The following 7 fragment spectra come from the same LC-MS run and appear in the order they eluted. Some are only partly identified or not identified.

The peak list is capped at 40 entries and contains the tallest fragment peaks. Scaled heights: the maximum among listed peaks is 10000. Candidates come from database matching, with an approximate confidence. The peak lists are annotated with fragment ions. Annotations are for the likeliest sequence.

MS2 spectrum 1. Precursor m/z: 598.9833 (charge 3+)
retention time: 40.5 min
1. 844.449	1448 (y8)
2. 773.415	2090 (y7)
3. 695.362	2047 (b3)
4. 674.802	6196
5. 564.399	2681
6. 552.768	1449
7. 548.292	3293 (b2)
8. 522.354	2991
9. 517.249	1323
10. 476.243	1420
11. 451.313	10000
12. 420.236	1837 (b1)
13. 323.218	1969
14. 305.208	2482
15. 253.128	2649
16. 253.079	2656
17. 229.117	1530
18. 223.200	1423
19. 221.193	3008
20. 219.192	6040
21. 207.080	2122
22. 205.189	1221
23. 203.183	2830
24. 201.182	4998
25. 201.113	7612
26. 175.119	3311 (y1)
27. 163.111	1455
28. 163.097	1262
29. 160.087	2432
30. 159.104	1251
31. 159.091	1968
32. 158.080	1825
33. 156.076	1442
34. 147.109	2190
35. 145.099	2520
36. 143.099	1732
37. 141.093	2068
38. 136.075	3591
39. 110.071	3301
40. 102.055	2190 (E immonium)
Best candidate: [+304.2054]-N[+0.9840]QFANAADEAVAIR
How sure: 65%
Could also be: anything else 35%
Neutral mass: 1793.928 Da

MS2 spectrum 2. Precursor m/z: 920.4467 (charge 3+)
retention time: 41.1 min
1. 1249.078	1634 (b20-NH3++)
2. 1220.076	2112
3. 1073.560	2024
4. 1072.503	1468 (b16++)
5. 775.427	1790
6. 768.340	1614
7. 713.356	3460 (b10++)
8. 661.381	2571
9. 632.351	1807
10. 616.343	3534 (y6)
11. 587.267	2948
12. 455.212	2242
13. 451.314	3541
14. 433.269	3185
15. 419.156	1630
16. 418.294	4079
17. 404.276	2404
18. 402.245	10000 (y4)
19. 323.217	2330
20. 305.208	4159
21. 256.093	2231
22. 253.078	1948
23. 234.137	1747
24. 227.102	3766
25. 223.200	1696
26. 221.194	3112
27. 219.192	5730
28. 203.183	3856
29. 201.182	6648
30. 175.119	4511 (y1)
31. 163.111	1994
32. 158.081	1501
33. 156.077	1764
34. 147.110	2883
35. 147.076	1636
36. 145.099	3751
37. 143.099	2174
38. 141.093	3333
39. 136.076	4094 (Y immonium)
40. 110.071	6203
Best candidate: [+304.2054]-YGGQFP[+15.9949]SRPDNVNFEDVDGVAR
How sure: 20%
Could also be: [+304.2054]-YGGQFPSRP[+15.9949]DNVNFEDVDGVAR 20%; anything else 60%
Neutral mass: 2758.318 Da

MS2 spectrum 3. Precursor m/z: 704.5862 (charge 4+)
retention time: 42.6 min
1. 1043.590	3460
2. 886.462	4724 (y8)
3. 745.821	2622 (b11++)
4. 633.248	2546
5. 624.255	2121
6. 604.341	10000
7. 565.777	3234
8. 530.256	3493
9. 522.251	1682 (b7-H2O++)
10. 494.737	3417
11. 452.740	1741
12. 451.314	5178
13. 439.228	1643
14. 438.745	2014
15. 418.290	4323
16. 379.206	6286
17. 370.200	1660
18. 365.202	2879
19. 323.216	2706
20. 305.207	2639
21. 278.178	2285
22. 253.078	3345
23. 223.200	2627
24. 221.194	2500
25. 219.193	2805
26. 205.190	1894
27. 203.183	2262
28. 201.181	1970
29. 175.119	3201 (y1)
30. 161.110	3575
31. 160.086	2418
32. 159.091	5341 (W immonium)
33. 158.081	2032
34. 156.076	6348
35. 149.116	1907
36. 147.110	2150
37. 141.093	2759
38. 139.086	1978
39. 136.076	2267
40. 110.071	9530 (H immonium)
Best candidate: [+304.2054]-NHN[+0.9840]TMGTADQDPGVWPEVGEISR
How sure: 25%
Could also be: [+304.2054]-N[+0.9840]HNTMGTADQDPGVWPEVGEISR 20%; anything else 55%
Neutral mass: 2814.316 Da

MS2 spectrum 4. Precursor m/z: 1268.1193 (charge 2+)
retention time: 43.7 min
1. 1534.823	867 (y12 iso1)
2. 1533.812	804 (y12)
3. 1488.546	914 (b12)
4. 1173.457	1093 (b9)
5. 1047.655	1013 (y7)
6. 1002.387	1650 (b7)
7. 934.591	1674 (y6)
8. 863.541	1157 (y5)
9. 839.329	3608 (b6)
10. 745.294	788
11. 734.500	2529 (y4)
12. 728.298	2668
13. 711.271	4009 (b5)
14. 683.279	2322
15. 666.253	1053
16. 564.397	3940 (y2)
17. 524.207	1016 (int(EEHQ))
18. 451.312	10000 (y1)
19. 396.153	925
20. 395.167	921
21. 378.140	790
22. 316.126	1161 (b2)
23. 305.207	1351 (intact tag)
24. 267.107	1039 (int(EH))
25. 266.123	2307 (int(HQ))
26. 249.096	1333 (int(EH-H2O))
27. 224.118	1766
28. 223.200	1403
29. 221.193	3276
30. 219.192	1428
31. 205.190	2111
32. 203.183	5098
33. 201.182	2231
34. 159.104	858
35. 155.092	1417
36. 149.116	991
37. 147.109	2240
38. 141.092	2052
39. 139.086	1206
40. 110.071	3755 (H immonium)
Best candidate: WEEEHQYGNAEDIAEGIIK[+304.2054]
How sure: 99%
Could also be: none
Modifications: an iTRAQ 8-plex tag on K19
Molecular formula: C105[13C]7H167N28[15N]O38
Error: +0.3 ppm
Intensity explained: 56%
Bond coverage: 11 of 18
Neutral mass: 2534.224 Da

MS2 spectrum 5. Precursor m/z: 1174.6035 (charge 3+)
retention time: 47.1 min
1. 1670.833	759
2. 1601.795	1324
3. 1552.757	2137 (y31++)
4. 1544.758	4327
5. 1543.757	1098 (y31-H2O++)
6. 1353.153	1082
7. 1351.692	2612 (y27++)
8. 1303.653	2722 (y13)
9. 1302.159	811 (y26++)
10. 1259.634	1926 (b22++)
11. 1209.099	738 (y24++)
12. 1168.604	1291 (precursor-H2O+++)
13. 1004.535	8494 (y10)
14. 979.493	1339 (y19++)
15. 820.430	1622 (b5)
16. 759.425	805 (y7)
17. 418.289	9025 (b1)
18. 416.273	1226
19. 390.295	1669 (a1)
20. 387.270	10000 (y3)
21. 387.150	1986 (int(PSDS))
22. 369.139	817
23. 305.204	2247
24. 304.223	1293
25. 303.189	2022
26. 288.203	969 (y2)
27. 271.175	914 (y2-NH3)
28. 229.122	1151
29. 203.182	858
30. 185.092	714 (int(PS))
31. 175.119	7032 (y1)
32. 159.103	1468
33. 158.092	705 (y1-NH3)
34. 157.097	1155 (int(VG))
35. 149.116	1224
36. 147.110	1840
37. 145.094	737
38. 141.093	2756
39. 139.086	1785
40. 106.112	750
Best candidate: [+304.2054]-LP[+15.9949]SSDVSVGTTVTPTGWGRPSDSASGISDVLR
How sure: 35%
Could also be: anything else 65%
Neutral mass: 3520.789 Da

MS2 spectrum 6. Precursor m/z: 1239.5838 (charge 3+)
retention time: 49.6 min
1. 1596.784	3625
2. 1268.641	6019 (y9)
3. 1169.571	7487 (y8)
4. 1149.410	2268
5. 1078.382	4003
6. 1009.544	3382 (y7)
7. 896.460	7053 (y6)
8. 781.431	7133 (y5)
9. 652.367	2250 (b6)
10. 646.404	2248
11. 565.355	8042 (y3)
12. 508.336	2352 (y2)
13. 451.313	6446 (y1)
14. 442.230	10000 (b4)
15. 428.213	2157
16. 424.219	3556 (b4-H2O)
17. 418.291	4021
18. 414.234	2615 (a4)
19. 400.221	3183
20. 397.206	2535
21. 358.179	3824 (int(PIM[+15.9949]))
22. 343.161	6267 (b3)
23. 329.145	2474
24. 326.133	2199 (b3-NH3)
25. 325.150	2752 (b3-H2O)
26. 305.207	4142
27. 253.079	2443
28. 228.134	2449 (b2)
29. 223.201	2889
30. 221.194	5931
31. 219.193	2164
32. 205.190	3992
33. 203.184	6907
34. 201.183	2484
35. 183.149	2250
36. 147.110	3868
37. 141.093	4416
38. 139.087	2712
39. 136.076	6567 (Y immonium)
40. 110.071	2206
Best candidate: QVDVPIM[+15.9949]TNDDC[+57.0215]DAVYGIVGNGVVC[+57.0215]IDSEGGK[+304.2054]
How sure: 85%
Could also be: anything else 15%
Modifications: oxidation on M7, carbamidomethylation on C12, carbamidomethylation on C25 and an iTRAQ 8-plex tag on K32
Molecular formula: C148[13C]7H250N41[15N]O57S3
Error: -0.7 ppm
Intensity explained: 55%
Bond coverage: 12 of 31
Neutral mass: 3715.730 Da

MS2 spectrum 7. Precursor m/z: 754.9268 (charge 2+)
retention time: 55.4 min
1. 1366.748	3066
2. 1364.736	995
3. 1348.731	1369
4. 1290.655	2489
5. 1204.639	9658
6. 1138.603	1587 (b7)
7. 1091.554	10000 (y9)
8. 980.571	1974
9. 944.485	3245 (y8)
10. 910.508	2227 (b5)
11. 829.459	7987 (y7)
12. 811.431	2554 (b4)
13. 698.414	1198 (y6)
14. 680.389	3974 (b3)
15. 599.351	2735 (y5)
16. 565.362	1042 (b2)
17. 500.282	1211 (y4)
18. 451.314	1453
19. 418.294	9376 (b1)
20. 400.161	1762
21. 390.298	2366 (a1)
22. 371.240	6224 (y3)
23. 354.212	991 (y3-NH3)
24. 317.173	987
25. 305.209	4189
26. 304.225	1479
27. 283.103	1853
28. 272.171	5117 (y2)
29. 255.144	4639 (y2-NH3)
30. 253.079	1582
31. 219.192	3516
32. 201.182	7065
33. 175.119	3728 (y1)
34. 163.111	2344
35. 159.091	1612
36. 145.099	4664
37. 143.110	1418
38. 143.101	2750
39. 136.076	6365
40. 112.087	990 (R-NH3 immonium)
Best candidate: [+304.2054]-IFN[+0.9840]MVVEVPR
How sure: 99%
Could also be: none
Modifications: an iTRAQ 8-plex tag on the N-terminus and deamidation on N3
Molecular formula: C62[13C]7H113N16[15N]O18S
Error: +1.0 ppm
Intensity explained: 53%
Bond coverage: 9 of 9
Neutral mass: 1507.839 Da

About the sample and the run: Organism: Penaeus vannamei. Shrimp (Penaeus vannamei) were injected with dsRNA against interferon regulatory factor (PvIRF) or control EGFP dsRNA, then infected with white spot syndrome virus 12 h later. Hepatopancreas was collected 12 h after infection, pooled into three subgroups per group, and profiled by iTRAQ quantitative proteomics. Cleavage enzyme: trypsin. Note that the instrument was Q Exactive HF.